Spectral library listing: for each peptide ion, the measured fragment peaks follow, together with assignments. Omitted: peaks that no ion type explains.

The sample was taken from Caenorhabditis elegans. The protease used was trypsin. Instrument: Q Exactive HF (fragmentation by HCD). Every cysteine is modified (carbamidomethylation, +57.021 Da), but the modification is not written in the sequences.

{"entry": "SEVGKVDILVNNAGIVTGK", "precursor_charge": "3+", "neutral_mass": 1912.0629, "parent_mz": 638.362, "mz": [147.11, 186.12, 189.09, 204.13, 217.08, 305.18, 341.22, 404.25, 574.36, 715.36, 759.43, 828.45, 873.48, 941.53], "h": [70, 86, 21, 21, 39, 100, 42, 31, 66, 26, 29, 89, 77, 94], "label": ["y1", "y2-H2O", "a2", "y2", "b2", "y3", "int. AGIV", "y4", "y6", "b7", "y8", "b8", "y9", "b9"]}
Match probability: 0.99